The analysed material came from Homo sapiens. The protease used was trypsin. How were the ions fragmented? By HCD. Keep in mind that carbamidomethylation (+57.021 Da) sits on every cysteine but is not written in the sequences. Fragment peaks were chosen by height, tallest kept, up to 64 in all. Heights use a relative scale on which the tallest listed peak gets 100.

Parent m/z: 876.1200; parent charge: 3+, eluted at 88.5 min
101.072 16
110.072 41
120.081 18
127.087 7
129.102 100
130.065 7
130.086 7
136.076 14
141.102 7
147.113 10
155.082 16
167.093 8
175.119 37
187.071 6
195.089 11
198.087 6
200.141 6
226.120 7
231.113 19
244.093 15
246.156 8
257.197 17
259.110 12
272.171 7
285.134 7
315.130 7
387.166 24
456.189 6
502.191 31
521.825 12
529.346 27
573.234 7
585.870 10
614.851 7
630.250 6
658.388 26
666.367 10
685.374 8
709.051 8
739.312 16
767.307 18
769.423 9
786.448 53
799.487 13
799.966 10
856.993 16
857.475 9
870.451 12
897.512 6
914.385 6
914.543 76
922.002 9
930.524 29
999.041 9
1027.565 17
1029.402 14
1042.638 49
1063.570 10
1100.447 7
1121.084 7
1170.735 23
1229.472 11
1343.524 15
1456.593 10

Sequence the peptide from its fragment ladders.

The 3+ precursor at m/z 876.1200 corresponds to a neutral mass of 2625.338 Da.

y ladder (C-terminus first), start = water + proton (19.018):
y1 175.119: +156.101 = R
y2 246.156: +71.037 = A
y ion 529.346: +283.190 = an unassigned stretch
y ion 658.388: +129.042 = E
y ion 786.448: +128.060 = Q
y ion 914.543: +128.095 = K
y ion 1042.638: +128.095 = K
y ion 1170.735: +128.097 = K
Between the last y ion and the whole peptide (MH+): 1455.61 = an unassigned stretch

b ions read from the N-terminal end; the starting point is a proton (1.007):
b2 259.110: +258.103 = a mass that would fit E + E
b3 387.166: +128.056 = Q
b4 502.191: +115.025 = D
b5 573.234: +71.043 = A
b6 630.250: +57.016 = G
b7 767.307: +137.057 = H
b8 914.385: +147.078 = F
b9 1029.402: +115.017 = D
b10 1100.447: +71.045 = A
b11 1229.472: +129.025 = E
b12 1343.524: +114.052 = N
b13 1456.593: +113.069 = L/I

Sequence with mass gaps: [gap 258.103]QDAGHFDAENLKKKQE[gap 283.190]AR. L is written for L/I.

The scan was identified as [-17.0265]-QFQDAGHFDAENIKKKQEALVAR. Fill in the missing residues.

258.103 Da is [-17.0265]-QF, whose residues add up to 258.100.
283.190 Da is ALV, whose residues add up to 283.190.
Calculated mass 2625.330 Da; observed 2625.338 Da.

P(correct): 99%
Peak annotations: 175.119 is y1 | 246.156 is y2 | 529.346 is y5 | 658.388 is y6 | 786.448 is y7 | 914.543 is y8 | 1042.638 is y9 | 521.825 is y9^2+ | 1170.735 is y10 | 585.870 is y10^2+ | 799.487 is y14^2+ | 856.993 is y15^2+ | 930.524 is y16^2+ | 999.041 is y17^2+ | 1027.565 is y18^2+ | 259.110 is b2 | 387.166 is b3 | 502.191 is b4 | 573.234 is b5 | 630.250 is b6 | 767.307 is b7 | 914.385 is b8 | 1029.402 is b9 | 1100.447 is b10 | 1229.472 is b11 | 1343.524 is b12 | 1456.593 is b13 | 769.423 is y7-NH3 | 897.512 is y8-NH3 | 922.002 is y16-NH3^2+ | 231.113 is a2 | 739.312 is a7 | 870.451 is p-NH3^3+ | 167.093 is internal GH-CO | 187.071 is internal DA | 195.089 is internal GH | 244.093 is internal QD | 257.197 is internal KK | 285.134 is internal HF | 315.130 is internal QDA | 101.072 is imm(Q) | 110.072 is imm(H) | 120.081 is imm(F)